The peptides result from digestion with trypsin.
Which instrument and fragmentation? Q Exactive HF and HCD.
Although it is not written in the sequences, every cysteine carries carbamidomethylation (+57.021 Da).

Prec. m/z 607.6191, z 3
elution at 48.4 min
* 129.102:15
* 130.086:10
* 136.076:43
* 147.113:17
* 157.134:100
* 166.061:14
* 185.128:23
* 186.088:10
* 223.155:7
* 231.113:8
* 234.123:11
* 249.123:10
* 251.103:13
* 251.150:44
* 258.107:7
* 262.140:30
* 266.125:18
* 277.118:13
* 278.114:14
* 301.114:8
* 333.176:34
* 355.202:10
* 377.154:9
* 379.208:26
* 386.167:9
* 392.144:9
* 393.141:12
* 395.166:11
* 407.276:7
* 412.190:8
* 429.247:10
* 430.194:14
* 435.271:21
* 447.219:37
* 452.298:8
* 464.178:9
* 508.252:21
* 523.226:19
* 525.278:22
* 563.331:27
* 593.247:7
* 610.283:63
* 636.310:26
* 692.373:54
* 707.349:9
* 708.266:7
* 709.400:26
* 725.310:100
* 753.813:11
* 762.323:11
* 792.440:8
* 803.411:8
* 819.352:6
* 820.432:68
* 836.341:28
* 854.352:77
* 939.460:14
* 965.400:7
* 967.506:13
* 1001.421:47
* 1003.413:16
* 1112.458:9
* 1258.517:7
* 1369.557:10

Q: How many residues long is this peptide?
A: Residues: 15.

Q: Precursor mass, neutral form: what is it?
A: Computed: 1819.835 Da. Method: (m/z − 1.00728) × 3.

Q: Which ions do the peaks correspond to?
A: 147.113 y1 +K; 262.140 y2 +D; 333.176 y3 +A; 447.219 y4 +N; 610.283 y5 +Y; 725.310 y6 +D; 854.352 y7 +E; 1001.421 y8 +F; 1258.517 y10 +EQ; 762.323 y12++ +HQ; 185.128 b2 +AI; 435.271 b4 +IH; 563.331 b5 +Q; 692.373 b6 +E; 820.432 b7 +Q; 967.506 b8 +F; 129.102 y1-H2O; 130.086 y1-NH3; 430.194 y4-NH3; 836.341 y7-H2O; 1112.458 y9-NH3; 1369.557 y11-NH3; 753.813 y12-NH3++; 803.411 b7-NH3; 157.134 a2; 407.276 a4; 792.440 a7; 186.088 internal-NA; 223.155 internal-IH-CO; 249.123 internal-FE-CO; 251.150 internal-IH; 258.107 internal-QE; 266.125 internal-HQ; 277.118 internal-FE; 278.114 internal-YN; 301.114 internal-NAD; 377.154 internal-HQE-H2O; 379.208 internal-IHQ; 386.167 internal-QEQ; 392.144 internal-FED; 393.141 internal-DYN; 395.166 internal-HQE; 464.178 internal-DYNA; 508.252 internal-IHQE; 523.226 internal-HQEQ; 136.076 imm(Y)

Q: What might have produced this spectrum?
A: AIIHQEQFEDYNADK [near certain, 99%]

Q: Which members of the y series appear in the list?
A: y1, y2, y3, y4, y5, y6, y7, y8, y10 and y12.

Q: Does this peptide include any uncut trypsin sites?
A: No, none.

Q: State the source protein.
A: Putative nitroreductase family protein (PBR_1659, D8DVQ1), residues 174 to 188.

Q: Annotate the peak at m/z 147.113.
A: The ion observed at m/z 147.113 is y1. It represents the last residue (K), charge 1+.